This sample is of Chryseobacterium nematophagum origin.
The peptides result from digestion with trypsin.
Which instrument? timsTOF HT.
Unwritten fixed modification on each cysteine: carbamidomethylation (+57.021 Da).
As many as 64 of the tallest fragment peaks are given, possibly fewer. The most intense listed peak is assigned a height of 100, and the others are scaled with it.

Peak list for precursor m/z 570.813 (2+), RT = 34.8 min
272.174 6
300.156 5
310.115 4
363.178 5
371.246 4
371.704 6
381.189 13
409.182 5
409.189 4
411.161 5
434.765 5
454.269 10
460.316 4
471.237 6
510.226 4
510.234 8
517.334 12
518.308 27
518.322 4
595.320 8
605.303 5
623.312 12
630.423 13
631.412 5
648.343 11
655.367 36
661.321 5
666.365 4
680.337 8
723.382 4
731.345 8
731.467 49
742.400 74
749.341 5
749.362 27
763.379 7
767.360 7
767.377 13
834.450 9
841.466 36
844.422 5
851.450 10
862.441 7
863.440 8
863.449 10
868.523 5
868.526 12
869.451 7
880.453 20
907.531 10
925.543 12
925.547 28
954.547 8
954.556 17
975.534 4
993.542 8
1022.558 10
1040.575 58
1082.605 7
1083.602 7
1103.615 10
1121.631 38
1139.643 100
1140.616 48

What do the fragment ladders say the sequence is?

Since the precursor at m/z 570.813 has charge 2+, its neutral mass is 1139.611 Da.

From the C-terminus, the y series, with water plus one proton (19.018) as its origin:
y2 272.174: +253.156 = possibly P + R
y3 371.246: +99.072 = V
y4 518.308: +147.062 = F
y5 655.367: +137.059 = H
y6 742.400: +87.033 = S
y7 841.466: +99.066 = V
y8 954.556: +113.090 = L/I
y9 1083.602: +129.046 = E
From the last y ion to the whole peptide (MH+): 57.02 = G

Start at 1.007 (a proton) and follow the b series from the N-terminus:
b(n) 300.156: +299.149 = possibly L/I + W
b(n) 623.312: +323.156 = possibly H + W
b(n) 869.451: +246.139 = possibly F + V
(MH+ - H2O) less the final b ion: 253.16 = possibly P + R

From these steps alone: GELVSHFV<253.156>. Mass does not tell L from I, so L stands for either.

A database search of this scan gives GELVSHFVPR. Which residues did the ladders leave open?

PR accounts for the 253.156 gap (calc. 253.154).
Total: 1139.609 Da calculated, 1139.611 Da from the precursor.

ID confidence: confident
Identified fragments: y2+ = 272.17, y3+ = 371.25, y4+ = 518.31, y5+ = 655.37, y6+ = 742.40, y6++ = 371.70, y7+ = 841.47, y8+ = 954.56, y9+ = 1083.60, b3+ = 300.16, b6+ = 623.31, b8+ = 869.45, b6-H2O+ = 605.30, b8-H2O+ = 851.45, a6+ = 595.32, parent+ = 1140.62, int(VSHF) = 471.24